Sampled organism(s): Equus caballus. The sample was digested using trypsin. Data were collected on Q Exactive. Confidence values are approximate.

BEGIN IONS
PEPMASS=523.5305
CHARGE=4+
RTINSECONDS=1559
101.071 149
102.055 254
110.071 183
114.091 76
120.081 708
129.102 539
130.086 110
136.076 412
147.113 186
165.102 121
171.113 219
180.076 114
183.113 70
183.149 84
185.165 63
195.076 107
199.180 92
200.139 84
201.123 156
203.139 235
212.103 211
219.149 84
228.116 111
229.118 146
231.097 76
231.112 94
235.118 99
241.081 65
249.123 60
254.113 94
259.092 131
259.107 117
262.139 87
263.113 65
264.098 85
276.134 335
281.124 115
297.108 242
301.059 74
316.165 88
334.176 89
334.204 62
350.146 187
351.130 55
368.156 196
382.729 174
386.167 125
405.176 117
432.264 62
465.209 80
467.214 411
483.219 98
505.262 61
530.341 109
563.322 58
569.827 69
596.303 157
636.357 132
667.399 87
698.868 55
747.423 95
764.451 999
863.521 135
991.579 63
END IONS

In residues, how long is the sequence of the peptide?
Peptide length = 18 residues.

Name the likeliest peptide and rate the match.
NPSSPIVEEFQVPHNRLK (almost certain, 99%)

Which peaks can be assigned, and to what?
101.071  imm(Q)
102.055  imm(E)
110.071  imm(H)
120.081  imm(F)
129.102  y1-H2O+
130.086  y1-NH3+
147.113  y1+
195.076  b2-NH3+
200.139  y3-NH3++
201.123  internal VE-CO
212.103  b2+
229.118  internal VE
231.097  internal EE-CO
235.118  internal PH
241.081  internal EE-H2O
259.092  internal EE
276.134  internal FQ
281.124  b3-H2O+
334.204  y5++
368.156  b4-H2O+
382.729  y6++
386.167  b4+
405.176  internal EFQ
432.264  y7++
465.209  b5-H2O+
483.219  b5+
505.262  internal PHNR
530.341  y4+
569.827  y9++
596.303  b6+
667.399  y5+
698.868  y11++
747.423  y6-NH3+
764.451  y6+
863.521  y7+
991.579  y8+

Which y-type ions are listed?
y1, y4, y5, y6, y7, y8, y9 and y11.

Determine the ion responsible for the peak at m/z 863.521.
The peak at m/z 863.521 is assigned to y7+, which represents the last 7 residues (VPHNRLK), charge 1+.

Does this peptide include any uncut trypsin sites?
1; cleavage was missed after R16.